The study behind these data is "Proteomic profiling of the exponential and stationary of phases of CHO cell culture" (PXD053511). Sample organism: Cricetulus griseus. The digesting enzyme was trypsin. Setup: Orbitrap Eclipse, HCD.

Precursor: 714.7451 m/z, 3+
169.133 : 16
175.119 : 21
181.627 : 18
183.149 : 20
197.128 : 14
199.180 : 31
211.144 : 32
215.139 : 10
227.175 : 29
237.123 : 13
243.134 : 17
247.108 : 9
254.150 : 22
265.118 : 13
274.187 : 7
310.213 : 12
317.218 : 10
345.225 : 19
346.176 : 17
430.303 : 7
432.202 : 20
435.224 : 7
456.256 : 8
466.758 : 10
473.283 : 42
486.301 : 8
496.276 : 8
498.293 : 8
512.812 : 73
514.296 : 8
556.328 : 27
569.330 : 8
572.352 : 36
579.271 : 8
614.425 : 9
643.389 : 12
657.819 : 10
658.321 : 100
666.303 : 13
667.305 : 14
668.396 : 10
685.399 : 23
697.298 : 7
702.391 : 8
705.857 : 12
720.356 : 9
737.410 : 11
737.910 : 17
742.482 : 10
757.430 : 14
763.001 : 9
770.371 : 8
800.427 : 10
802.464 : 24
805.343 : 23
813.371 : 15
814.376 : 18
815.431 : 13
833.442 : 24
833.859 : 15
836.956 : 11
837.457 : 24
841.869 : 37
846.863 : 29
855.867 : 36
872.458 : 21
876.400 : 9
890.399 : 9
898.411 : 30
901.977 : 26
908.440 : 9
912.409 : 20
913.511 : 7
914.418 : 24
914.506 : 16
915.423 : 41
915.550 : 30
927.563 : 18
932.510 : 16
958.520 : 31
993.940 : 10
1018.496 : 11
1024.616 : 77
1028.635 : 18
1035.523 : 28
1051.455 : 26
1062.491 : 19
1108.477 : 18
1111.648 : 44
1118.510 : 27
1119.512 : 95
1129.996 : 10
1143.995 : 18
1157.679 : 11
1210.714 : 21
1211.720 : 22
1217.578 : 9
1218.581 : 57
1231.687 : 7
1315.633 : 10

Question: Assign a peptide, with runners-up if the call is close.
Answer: YTVAPTSLVVSPGQQALLGLK
Probability: 99%

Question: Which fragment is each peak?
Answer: 237.12 [a2], 247.11 [b2-H2O], 265.12 [b2], 317.22 [y3], 346.18 [b3-H2O], 430.30 [y4], 435.22 [b4], 498.29 [int PTSLV], 512.81 [y10^2+], 556.33 [y11^2+], 614.43 [y6], 720.36 [b7], 742.48 [y7], 815.43 [b8-H2O], 833.44 [b8], 914.51 [b9-H2O], 927.56 [y9], 932.51 [b9], 1024.62 [y10], 1111.65 [y11], 1210.71 [y12], 1211.72 [y12 M+1]
Likely also present: LPVGFTFSFPC[+57.0215]R [z=2] - 175.12 [y1], 211.14 [b2], 310.21 [b3], 432.20 [y3], 579.27 [y4], 666.30 [y5], 813.37 [y6], 914.42 [y7], 1118.51 [y9], 1217.58 [y10]